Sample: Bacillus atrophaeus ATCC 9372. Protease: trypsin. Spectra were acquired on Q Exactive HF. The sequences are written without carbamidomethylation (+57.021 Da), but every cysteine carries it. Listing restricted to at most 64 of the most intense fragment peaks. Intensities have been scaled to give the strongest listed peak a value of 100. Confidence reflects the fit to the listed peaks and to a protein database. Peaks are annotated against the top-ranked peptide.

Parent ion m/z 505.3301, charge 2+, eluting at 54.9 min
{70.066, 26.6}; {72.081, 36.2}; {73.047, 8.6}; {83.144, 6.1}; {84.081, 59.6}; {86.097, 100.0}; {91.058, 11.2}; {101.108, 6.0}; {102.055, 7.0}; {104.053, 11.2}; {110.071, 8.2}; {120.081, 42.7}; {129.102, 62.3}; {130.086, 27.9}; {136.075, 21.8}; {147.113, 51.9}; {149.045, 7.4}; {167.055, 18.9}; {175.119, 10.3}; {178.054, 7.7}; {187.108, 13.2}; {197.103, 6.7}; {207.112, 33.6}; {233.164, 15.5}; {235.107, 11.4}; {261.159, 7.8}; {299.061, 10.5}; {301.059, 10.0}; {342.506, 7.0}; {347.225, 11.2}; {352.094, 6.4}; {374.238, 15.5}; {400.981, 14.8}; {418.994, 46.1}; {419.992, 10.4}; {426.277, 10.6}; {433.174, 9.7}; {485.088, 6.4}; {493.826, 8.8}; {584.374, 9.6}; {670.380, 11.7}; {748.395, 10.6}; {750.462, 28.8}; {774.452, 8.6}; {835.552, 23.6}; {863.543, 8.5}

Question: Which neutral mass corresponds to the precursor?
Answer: 1008.646 Da = 2 × (m/z − 1.00728).

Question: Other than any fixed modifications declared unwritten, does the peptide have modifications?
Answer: No reportable modification.

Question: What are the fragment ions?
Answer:
147.113 y1
374.238 y4
584.374 y6
426.277 b4
347.225 b7++
750.462 b8
863.543 b9
129.102 y1-H2O
130.086 y1-NH3
197.103 b2-NH3
835.552 a9
70.066 immonium P
72.081 immonium V
84.081 immonium K-NH3
86.097 immonium L/I
101.108 immonium K

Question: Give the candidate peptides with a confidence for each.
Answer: GRVLPIGGLK (very high, 99%)

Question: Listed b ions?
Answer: b4, b7, b8 and b9.

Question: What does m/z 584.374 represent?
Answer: m/z: 584.374 | Ion: y6 | Description: the last 6 residues (PIGGLK), charge 1+

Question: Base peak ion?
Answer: m/z 86.097 = immonium L/I; the immonium ion of leucine or isoleucine.

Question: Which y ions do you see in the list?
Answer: y1, y4 and y6.